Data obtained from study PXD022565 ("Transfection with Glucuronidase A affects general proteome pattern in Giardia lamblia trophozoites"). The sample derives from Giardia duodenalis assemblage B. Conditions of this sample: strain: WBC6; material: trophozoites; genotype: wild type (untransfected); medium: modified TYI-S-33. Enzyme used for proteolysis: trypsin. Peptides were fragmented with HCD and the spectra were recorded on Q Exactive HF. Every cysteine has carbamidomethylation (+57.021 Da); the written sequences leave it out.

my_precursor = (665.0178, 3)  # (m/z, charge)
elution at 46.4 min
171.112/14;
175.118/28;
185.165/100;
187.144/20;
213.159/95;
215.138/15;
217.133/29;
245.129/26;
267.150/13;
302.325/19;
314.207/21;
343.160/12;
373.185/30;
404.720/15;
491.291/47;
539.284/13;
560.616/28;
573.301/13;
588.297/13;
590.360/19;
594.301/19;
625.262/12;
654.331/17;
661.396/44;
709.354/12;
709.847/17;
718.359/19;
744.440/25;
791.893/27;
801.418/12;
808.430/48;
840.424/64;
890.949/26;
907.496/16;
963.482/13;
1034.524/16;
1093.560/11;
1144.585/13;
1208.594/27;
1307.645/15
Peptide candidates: {"VLTPFQVDDAVM[+15.9949]AVTSKR": "high"}
Molecular formula: C87H145N23O28S
Theoretical neutral mass: 1992.0350 Da
Error: -1.7 ppm
Bond coverage: 13 of 17
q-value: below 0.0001
Observed mass: 1992.032 Da
Fragment ions:
171.112/14 (int(AV));
175.118/28 (y1);
185.165/100 (a2);
187.144/20 (int(LT-CO));
213.159/95 (b2);
215.138/15 (int(LT));
217.133/29 (int(PF-CO));
245.129/26 (int(PF));
267.150/13 (unknown);
302.325/19 (unknown);
314.207/21 (b3);
343.160/12 (int(QVD));
373.185/30 (int(PFQ));
404.720/15 (y7++);
491.291/47 (y4);
539.284/13 (unknown);
560.616/28 (y15+++);
573.301/13 (unknown);
588.297/13 (unknown);
590.360/19 (y5);
594.301/19 (y16+++);
625.262/12 (unknown);
654.331/17 (y12++);
661.396/44 (y6);
709.354/12 (y13-H2O++);
709.847/17 (y13-NH3++);
718.359/19 (y13++);
744.440/25 (unknown);
791.893/27 (y14++);
801.418/12 (unknown);
808.430/48 (y7);
840.424/64 (y15++);
890.949/26 (y16++);
907.496/16 (y8);
963.482/13 (unknown);
1034.524/16 (unknown);
1093.560/11 (y10);
1144.585/13 (y11-CH4SO);
1208.594/27 (y11);
1307.645/15 (y12)